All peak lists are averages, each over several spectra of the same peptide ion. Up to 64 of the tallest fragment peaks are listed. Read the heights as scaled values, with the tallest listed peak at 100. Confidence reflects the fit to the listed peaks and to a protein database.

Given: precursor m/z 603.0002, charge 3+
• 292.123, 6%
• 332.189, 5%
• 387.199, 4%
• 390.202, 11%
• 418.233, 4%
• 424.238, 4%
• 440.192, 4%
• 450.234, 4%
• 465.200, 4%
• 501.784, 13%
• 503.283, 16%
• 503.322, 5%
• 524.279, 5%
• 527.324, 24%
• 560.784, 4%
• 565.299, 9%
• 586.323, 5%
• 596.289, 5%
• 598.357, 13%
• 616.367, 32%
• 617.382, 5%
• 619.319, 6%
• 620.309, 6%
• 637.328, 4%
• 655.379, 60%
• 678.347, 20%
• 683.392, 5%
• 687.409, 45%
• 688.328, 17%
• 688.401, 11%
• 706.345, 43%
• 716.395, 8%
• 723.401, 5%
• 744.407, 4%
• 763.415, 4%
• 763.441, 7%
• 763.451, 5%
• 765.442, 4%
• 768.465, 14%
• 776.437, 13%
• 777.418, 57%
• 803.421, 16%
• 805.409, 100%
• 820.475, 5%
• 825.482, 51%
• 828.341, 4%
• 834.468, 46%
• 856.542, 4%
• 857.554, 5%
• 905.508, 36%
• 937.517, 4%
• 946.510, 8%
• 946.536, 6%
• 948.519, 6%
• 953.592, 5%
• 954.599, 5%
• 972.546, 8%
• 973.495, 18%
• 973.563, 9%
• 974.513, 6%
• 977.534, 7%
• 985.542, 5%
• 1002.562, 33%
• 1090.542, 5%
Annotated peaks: y3 +QSR at 390.202, y4 +L at 503.283, y5 +L at 616.367, y6 +A at 687.409, y7 +F at 834.468, y8 +A at 905.508, y9 +P at 1002.562, y9^2 at 501.784, b5 at 619.319, b6 +S at 706.345, b7 +V at 805.409, b9 +PA at 973.495, b10^2 +F at 560.784, y5-18 at 598.357, y9-17 at 985.542, y11-17^2 at 586.323, b6-18 at 688.328, a6 at 678.347, a7 at 777.418, int. FAL at 332.189, int. PAFA at 387.199, y6 13C at 688.401, b9 13C at 974.513
Interpretation: RIEYGSVPAFALLQSR [secure, 99%]
Mods: none
Formula: C82H131N23O23
Intensity explained: 60%
Stretches of unproven order: R1-G5, Q14-R16

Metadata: Taxon: Zea mays. Frag. method: CID.